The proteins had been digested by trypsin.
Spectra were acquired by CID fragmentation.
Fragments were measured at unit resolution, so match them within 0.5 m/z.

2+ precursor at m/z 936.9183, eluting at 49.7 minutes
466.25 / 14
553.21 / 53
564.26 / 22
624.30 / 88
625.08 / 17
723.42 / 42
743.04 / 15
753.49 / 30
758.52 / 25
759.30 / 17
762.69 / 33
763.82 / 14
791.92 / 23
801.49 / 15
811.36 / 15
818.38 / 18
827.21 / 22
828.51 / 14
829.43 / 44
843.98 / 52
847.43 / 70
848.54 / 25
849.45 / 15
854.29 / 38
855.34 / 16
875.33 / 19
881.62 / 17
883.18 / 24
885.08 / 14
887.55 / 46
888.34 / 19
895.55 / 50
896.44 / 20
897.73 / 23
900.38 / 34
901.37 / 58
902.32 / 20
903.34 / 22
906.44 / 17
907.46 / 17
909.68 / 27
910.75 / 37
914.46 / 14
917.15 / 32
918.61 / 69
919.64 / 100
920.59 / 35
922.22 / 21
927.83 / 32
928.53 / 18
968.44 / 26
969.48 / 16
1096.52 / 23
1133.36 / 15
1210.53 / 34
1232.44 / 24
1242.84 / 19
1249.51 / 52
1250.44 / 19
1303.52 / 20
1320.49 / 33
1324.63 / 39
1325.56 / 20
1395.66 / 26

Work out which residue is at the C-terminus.
That is arginine (R).

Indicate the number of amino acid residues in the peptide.
19 amino acid residues.

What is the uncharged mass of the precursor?
Evaluating 2 × (m/z − 1.00728) gives 1871.822 Da.

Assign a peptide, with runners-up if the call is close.
DAYQANGGGANMVASGFSR
Conf.: 99%

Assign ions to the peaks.
y4 at 466.25; y5 at 553.21; y6 at 624.30; y7 at 723.42; y16++ at 762.69; y17++ at 843.98; y8 at 854.29; y8 isotope at 855.34; precursor-H2O++ at 927.83; y9 at 968.44; y9 isotope at 969.48; y11 at 1096.52; b12-NH3 at 1133.36; y13 at 1210.53; b13-NH3 at 1232.44; b13 at 1249.51; b13 isotope at 1250.44; b14-NH3 at 1303.52; b14 at 1320.49; y14 at 1324.63; y14 isotope at 1325.56; y15 at 1395.66

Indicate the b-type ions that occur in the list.
b13 and b14.

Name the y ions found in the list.
y4, y5, y6, y7, y8, y9, y11, y13, y14, y15, y16 and y17.